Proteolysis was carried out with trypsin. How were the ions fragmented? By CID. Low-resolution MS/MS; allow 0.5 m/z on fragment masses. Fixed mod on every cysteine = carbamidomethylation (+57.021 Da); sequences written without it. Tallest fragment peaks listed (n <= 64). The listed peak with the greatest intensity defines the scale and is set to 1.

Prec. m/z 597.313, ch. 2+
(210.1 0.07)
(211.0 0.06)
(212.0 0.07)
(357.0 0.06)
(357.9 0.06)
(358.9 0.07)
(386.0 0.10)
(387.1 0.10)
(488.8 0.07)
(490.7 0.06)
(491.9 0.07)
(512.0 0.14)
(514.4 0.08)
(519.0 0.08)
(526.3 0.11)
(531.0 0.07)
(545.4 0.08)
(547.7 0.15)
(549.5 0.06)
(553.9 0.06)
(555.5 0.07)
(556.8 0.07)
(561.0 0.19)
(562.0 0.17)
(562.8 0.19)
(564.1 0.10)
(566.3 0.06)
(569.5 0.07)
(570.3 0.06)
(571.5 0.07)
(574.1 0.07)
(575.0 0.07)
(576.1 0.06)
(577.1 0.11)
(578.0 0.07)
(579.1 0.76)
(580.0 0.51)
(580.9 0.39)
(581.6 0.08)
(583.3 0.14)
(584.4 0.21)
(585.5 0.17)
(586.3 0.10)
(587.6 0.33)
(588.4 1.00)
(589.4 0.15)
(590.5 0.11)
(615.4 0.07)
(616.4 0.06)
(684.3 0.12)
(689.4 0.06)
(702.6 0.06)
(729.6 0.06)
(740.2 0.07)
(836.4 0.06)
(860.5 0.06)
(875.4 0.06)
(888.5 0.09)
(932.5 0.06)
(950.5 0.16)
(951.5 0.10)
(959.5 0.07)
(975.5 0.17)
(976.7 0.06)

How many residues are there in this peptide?
The peptide is 11 residues long.

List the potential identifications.
FASGFTPLEPK
Confidence: confident
Other contenders: none found

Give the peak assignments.
566.3: y5-17 | 583.3: y5 | 588.4: precursor-18^2+ | 684.3: y6 | 888.5: y8 | 932.5: b9-18 | 950.5: b9 | 951.5: b9 isotope | 975.5: y9 | 976.7: y9 isotope

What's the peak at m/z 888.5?
The peak at m/z 888.5 is y8: the last 8 residues (GFTPLEPK), charge 1+.